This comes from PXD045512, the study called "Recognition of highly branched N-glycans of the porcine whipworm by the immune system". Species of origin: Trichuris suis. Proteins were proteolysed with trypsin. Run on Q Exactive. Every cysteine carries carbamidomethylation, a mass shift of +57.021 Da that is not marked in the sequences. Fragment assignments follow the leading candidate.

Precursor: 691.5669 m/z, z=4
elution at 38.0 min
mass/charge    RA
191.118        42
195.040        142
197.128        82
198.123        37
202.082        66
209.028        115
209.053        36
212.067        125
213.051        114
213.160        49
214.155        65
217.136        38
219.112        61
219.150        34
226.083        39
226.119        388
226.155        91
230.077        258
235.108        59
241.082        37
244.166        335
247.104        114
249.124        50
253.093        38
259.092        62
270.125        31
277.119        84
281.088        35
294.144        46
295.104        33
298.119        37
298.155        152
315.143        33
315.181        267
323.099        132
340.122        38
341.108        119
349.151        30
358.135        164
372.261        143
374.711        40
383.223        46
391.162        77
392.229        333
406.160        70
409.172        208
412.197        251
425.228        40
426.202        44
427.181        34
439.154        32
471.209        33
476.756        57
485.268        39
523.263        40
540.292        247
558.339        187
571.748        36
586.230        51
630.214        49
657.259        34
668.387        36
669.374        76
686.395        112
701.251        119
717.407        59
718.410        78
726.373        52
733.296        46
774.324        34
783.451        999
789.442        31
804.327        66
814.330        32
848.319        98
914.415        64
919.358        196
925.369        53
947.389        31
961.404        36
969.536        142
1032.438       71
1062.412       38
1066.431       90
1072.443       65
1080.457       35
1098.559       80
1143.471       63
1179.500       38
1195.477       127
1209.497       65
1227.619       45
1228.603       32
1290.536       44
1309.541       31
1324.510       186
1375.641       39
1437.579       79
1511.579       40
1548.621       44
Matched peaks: {"y2 +PK": 244.166, "y3 +K": 372.261, "y4 +W": 558.339, "y5 +Q": 686.395, "y6 +P": 783.451, "y6^2": 392.229, "y7 +W": 969.536, "y7^2": 485.268, "y9 +EE": 1227.619, "b2 +DN": 230.077, "b3 +Q": 358.135, "b10^2": 586.230, "y2-H2O": 226.155, "y5-NH3": 669.374, "y7-NH3^2": 476.756, "b2-H2O": 212.067, "b2-NH3": 213.051, "b3-H2O": 340.122, "b3-NH3": 341.108, "a2": 202.082, "int(FEE)": 406.160, "int(WPQ)": 412.197, "int(DDHA)": 439.154, "int(PQWK)": 540.292}
Putative peptide: DNQIDFDDHAFAFEEWPQWKPK (99%)
Modifications: none | Calculated mass: 2762.2401 Da | Share of listed intensity explained: 44% | Bond coverage: 10 of 21 | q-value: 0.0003 | Stretches of unproven order: D1-N2, I4-A10, F11-F13, P21-K22